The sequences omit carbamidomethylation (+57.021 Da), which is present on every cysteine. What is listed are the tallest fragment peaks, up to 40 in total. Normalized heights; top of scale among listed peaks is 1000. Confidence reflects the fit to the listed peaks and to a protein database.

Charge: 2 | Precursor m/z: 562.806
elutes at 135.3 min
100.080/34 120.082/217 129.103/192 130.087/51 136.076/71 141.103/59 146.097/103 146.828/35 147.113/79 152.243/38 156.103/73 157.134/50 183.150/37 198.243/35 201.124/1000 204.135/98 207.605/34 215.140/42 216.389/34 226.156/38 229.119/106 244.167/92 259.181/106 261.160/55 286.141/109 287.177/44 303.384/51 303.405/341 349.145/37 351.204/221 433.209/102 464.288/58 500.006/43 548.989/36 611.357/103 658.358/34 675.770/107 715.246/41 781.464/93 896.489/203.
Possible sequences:
1) DIDGIFIFGK: very strong
Modifications: none
Calculated mass: 1123.5914 Da
Cleavages seen: 7 of 9
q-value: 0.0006
From protein: Sphingosine-1-phosphate lyase (Sply, Q9V7Y2)
Protein positions: 425-434
Ions assigned: y1 at 147.113; y2 at 204.135; y3 at 351.204; y4 at 464.288; y5 at 611.357; y7 at 781.464; y8 at 896.489; b2 at 229.119; y1-H2O at 129.103; y1-NH3 at 130.087; a2 at 201.124; internal-IF at 261.160; internal-IDG at 286.141; internal-DGIF at 433.209; F immonium at 120.082

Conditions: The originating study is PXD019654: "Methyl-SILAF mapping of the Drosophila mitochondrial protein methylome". Species sampled: Drosophila melanogaster. The proteins had been digested by trypsin. Fragmentation method: HCD.